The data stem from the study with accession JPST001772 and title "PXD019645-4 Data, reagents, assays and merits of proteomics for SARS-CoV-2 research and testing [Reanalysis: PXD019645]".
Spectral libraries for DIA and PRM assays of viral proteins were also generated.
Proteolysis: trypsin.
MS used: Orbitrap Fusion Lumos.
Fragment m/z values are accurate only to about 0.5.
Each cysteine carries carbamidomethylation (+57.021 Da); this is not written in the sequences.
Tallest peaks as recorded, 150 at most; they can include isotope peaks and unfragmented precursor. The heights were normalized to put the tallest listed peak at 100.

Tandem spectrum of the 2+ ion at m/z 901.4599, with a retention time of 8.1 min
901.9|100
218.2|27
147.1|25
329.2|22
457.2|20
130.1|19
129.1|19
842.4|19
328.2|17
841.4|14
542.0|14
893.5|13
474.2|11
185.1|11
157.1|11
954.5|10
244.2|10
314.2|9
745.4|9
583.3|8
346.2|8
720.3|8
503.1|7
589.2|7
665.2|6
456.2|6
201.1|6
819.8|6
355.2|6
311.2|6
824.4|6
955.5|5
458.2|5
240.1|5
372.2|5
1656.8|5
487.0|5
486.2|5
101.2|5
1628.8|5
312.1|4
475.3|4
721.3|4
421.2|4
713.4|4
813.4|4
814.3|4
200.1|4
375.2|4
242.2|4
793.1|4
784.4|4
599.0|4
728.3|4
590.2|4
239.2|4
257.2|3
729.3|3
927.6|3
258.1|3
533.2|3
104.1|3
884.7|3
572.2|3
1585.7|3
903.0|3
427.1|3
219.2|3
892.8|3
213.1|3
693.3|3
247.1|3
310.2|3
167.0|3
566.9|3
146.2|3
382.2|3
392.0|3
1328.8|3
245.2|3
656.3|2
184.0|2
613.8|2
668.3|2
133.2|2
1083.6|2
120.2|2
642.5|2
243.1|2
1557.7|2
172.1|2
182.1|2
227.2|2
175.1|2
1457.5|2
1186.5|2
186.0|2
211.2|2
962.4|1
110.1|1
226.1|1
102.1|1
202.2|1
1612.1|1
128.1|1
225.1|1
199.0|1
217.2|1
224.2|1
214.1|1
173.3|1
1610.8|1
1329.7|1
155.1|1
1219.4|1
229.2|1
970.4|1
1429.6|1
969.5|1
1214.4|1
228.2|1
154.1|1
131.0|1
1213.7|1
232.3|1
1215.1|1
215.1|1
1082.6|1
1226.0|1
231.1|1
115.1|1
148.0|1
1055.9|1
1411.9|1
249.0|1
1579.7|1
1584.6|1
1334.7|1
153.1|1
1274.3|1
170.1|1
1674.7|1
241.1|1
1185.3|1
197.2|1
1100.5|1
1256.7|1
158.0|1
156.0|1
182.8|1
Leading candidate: IAELREELQMDQQAK - almost certain
Chemical formula: C75H128N22O27S; Backbone bonds with an ion: 12 of 14; Neutral mass: 1800.905 Da; Order not fixed by the main ion series: I1-A2
Ions assigned: Imm-M = 104.1; y1-H2O = 129.1; y1-NH3 = 130.1; y1 = 147.1; a2 = 157.1; b2 = 185.1; y2-H2O = 200.1; y2-NH3 = 201.1; y2 = 218.2; b3 = 314.2; y3-H2O = 328.2; y3-NH3 = 329.2; y3 = 346.2; b7^2 = 421.2; b4 = 427.1; y4-H2O = 456.2; y4-NH3 = 457.2; y4-NH3+i = 458.2; y4 = 474.2; y4+i = 475.3; b9^2 = 542.0; b5 = 583.3; y5 = 589.2; y6 = 720.3; y6+i = 721.3; a7 = 813.4; b7-NH3 = 824.4; b7 = 841.4; b8 = 954.5; b8+i = 955.5; b9 = 1082.6; b10 = 1213.7